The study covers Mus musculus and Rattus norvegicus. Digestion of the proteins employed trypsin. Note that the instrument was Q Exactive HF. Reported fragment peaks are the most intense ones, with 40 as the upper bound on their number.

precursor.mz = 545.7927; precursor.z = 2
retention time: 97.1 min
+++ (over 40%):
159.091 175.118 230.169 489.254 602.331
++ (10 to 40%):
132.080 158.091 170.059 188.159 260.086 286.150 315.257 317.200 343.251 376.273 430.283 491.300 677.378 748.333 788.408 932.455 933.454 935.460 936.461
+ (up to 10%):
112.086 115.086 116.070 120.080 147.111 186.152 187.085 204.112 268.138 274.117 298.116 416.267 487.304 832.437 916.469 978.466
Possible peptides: {"[+229.1629]-ISGDWQR": 0.98}
Modified residues: a TMT 6/10/11-plex tag on the N-terminus | Formula: C45[13C]4H76N13[15N]O14 | Calculated monoisotopic mass: 1089.5770 Da | Matched intensity: 67% | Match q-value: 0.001 | Source protein: Leucine-rich PPR motif-containing protein, mitochondrial (Lrpprc, Q5SGE0) | Protein positions: 966-972 | Protein's organism: Rattus norvegicus | Residues the ladder does not order: none
Ions assigned: 175.12 is y(1); 489.25 is y(3); 748.33 is y(6); 343.25 is b(1); 430.28 is b(2); 487.30 is b(3); 602.33 is b(4); 788.41 is b(5); 916.47 is b(6); 158.09 is y(1)-NH3; 286.15 is y(2)-NH3; 315.26 is a(1); 260.09 is internal SGD; 112.09 is Imm-R-NH3; 159.09 is Imm-W; 230.17 is whole tag